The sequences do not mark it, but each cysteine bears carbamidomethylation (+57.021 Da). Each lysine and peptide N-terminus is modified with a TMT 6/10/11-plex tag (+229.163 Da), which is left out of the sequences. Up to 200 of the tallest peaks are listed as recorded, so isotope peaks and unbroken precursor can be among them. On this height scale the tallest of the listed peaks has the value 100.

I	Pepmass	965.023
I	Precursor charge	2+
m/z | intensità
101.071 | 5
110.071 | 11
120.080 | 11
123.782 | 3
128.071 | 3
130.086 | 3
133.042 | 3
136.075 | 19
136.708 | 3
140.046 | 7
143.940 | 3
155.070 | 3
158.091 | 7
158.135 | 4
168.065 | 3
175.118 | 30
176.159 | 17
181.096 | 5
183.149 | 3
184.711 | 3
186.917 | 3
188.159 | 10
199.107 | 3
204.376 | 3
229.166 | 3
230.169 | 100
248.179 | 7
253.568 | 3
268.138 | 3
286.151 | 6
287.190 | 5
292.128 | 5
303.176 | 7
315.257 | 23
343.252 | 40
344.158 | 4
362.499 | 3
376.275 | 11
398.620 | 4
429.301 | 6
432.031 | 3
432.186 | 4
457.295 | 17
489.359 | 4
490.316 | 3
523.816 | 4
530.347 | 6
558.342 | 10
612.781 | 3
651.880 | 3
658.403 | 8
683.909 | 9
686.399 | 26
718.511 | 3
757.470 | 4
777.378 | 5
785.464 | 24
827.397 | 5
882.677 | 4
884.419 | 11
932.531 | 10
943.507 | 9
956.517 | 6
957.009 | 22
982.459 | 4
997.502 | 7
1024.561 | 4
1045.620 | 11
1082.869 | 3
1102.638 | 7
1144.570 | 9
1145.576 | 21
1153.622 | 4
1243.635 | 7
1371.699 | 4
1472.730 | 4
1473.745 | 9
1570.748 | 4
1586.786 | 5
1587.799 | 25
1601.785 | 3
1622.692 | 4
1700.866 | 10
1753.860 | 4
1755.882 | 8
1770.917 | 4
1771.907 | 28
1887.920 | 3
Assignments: 175.118 y1 +R; 303.176 y2 +Q; 827.397 y6; 884.419 y7 +G; 997.502 y8 +L; 1144.570 y9 +F; 1243.635 y10 +V; 1371.699 y11 +Q; 1472.730 y12 +T; 1586.786 y13 +N; 343.252 b1 +L; 457.295 b2 +N; 558.342 b3 +T; 686.399 b4 +Q; 785.464 b5 +V; 932.531 b6 +F; 1045.620 b7 +L; 1102.638 b8 +G; 158.091 y1-NH3; 286.151 y2-NH3; 315.257 a1; 429.301 a2; 530.347 a3; 658.403 a4; 757.470 a5; 956.517 precursor-NH3++; 181.096 internal PT-H2O; 199.107 internal PT; 292.128 internal YQ; 101.071 Imm-Q; 120.080 Imm-F; 136.075 Imm-Y; 230.169 cleaved tag
Interpretation: LNTQVFLGPTYYQR
Estimated probability: 0.99
Mods: only the fixed ones
Chemical formula: C87[13C]4H138N21[15N]O24
Theoretical neutral mass: 1928.0359 Da
Intensity explained: 57%
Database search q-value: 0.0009
From protein: DNA-directed RNA polymerase subunit beta (NEMVEDRAFT_v1g189883, A7SHD8)
Protein positions: 1041-1054
Protein's organism: Nematostella vectensis

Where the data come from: The sample comes from Nematostella vectensis. The sample: material: decellularized mesoglea (extracellular matrix). Protease: trypsin. Data acquired on Q Exactive.